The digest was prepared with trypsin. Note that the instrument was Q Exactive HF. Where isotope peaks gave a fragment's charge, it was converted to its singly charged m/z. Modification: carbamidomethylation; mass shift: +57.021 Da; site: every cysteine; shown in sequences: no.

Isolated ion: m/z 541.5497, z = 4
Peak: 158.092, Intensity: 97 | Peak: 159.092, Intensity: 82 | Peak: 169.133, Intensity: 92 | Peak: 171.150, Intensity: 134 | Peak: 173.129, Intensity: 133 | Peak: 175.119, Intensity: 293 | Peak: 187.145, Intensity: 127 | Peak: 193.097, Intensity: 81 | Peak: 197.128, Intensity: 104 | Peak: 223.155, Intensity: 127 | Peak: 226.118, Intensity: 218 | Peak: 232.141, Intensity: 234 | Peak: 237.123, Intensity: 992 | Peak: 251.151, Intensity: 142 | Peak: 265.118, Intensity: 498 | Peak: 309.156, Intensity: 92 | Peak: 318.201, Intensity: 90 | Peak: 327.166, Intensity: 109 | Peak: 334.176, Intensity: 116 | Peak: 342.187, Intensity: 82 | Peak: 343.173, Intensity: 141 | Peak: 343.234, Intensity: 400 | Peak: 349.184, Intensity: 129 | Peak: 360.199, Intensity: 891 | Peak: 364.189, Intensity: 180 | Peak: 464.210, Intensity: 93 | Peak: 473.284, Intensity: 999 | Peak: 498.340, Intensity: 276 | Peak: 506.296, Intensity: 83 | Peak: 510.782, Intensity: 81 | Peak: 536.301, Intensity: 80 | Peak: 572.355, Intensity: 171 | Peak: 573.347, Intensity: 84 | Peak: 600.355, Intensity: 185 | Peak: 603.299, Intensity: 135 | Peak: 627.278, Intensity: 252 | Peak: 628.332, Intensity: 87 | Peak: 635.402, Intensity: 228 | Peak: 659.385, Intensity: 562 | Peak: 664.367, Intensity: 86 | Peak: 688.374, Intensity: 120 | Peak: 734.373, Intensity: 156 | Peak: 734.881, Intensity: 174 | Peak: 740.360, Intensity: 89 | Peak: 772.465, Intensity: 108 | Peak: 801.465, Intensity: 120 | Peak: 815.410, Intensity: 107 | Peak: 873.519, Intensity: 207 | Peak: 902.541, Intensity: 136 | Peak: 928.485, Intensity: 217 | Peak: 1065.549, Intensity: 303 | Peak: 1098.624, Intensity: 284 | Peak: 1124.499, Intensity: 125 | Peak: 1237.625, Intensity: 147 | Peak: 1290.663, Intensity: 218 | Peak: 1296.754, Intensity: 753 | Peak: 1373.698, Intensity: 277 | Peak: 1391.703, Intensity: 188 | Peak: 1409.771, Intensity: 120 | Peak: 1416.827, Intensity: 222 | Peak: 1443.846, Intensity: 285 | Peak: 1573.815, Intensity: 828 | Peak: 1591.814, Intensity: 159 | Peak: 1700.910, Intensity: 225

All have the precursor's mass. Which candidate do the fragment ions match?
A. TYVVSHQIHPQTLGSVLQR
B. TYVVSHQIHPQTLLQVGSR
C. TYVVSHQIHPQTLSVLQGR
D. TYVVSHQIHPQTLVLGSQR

C, that is, TYVVSHQIHPQTLSVLQGR. Number of matched b and y ions: 13 for A, 13 for B, 18 for C and 13 for D.

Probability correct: 99%
Matched peaks:
y1-NH3	158.092
y1	175.119
int IH-CO	223.155
int PQ	226.118
y2	232.141
a2	237.123
int IH	251.151
b2	265.118
int PQT-H2O	309.156
int PQT	327.166
y3-H2O	342.187
y3-NH3	343.173
y3	360.199
b3	364.189
y4	473.284
y5	572.355
y6	659.385
y7	772.465
b7	815.410
y8	873.519
b8	928.485
b9	1065.549
y10	1098.624
b11	1290.663
b12-H2O	1373.698
b12	1391.703
b14-H2O	1573.815
b14	1591.814
y15	1700.910